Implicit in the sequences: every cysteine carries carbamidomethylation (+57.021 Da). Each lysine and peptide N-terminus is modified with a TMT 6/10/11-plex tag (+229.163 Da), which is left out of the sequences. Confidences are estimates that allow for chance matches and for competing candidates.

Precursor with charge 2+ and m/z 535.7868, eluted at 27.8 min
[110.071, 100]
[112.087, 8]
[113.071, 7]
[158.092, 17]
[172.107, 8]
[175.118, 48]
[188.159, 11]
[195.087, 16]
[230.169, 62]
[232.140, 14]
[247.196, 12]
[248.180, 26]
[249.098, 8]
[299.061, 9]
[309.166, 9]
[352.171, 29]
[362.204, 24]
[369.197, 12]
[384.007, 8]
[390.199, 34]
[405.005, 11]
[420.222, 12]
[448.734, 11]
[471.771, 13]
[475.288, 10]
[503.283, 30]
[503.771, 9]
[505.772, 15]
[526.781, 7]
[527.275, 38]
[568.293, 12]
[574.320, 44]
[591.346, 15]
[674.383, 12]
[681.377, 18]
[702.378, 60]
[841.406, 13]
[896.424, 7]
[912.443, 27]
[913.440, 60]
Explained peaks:
y1 +R: 175.118
y2 +G: 232.140
y3 +H: 369.197
y5 +AQ: 568.293
y6 +L: 681.377
b1 +C: 390.199
b2 +L: 503.283
b3 +A: 574.320
b4 +Q: 702.378
b5^2+ +H: 420.222
b6^2+ +G: 448.734
y1-17: 158.092
y3-17: 352.171
a1: 362.204
a2: 475.288
a4: 674.383
precursor-18^2+: 526.781
precursor-17^2+: 527.275
internal HG: 195.087
imm(H): 110.071
imm(R-17): 112.087
whole tag: 230.169
Likeliest peptide: CLAQHGR
Probability: 0.99
Mods: only the fixed ones
Chemical formula: C41[13C]4H76N15[15N]O12S
Monoisotopic mass: 1069.5654 Da
Precursor error: -5.9 ppm
Explained intensity: 70%
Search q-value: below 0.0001
Source protein: Fatty acid synthase (Fasn, P19096)
Position in protein: 1752-1758
Organism: Mus musculus
Residues whose order the peaks leave open: none

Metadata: The sample was sourced from Mus musculus. Sample conditions: material: CD4+ T cell blasts; extract: streptavidin affinity purification; mixed: p110δ-AviTag vs control pull-down, unstimulated vs TCR-stimulated. Peptides were produced with trypsin as the protease. These are HCD spectra acquired on Q Exactive Plus.